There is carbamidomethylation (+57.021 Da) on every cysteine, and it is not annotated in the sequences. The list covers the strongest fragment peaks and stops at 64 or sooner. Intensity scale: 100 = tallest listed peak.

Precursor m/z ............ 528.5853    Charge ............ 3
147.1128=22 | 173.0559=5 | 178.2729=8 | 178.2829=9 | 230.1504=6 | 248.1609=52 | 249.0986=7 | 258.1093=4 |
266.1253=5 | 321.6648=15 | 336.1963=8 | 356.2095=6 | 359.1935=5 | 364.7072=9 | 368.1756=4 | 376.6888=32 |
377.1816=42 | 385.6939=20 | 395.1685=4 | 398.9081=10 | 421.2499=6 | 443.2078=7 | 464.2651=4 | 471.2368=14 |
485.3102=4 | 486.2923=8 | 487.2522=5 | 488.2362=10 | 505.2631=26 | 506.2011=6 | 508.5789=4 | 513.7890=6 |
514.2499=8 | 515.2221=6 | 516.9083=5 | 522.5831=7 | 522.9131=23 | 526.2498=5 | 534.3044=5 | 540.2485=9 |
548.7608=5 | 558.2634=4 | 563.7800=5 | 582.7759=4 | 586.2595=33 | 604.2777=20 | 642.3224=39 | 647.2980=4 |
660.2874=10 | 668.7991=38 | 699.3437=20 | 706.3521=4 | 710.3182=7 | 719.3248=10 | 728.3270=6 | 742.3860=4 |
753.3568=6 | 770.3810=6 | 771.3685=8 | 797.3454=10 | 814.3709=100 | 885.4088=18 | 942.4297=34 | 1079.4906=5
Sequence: (carb)-EERGAIDQHQETK
Chance of being right: 0.90
Modifications: carbamylation on the N-terminus
Formula: C63H102N22O26
Precursor error: +0.3 ppm
Bonds covered: 11 of 12
Taxon: Homo sapiens
Observed mass: 1582.734 Da
Residues the ladder does not order: E2-R3
Ions assigned: {"b7": 814.3709, "y2": 248.1609, "y6-NH3²⁺": 377.1816, "y5": 642.3224, "b11²⁺": 668.7991, "b8": 942.4297, "b5": 586.2595, "y6-H2O²⁺": 376.6888, "y4": 505.2631, "prec-NH3³⁺": 522.9131, "y1": 147.1128, "b6": 699.3437, "y6²⁺": 385.6939, "b10²⁺": 604.2777, "y7": 885.4088, "y5²⁺": 321.6648, "y12³⁺": 471.2368, "b11-NH3²⁺": 660.2874, "b7-NH3": 797.3454, "b12²⁺": 719.3248, "y4-NH3": 488.2362, "b9²⁺": 540.2485, "prec-H2O³⁺": 522.5831, "y7²⁺": 443.2078, "b12-H2O²⁺": 710.3182, "y6-NH3": 753.3568, "b4": 515.2221, "y6": 770.3810, "y2-H2O": 230.1504, "b1": 173.0559, "y4-H2O": 487.2522, "b9": 1079.4906, "y3-H2O": 359.1935, "internal QH": 266.1253, "y10²⁺": 563.7800, "internal HQE": 395.1685, "a5": 558.2634, "internal QE": 258.1093, "y12²⁺": 706.3521}

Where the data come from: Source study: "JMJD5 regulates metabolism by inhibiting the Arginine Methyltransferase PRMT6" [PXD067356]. The study's record names Homo sapiens and Mus musculus. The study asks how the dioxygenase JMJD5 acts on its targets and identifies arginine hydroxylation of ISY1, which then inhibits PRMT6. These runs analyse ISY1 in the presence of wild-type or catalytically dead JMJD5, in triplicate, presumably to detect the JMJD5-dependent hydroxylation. PAC digest on HILIC beads (KingFisher) with trypsin; nanoLC on 25 cm Aurora C18 column, 70 min gradient; Orbitrap Fusion Lumos, DIA mode (45 windows). Recorded for this sample: genotype: JMJD5 catalytically dead mutant. Enzyme: trypsin. The instrument was Orbitrap Fusion Lumos, and the fragmentation method was HCD.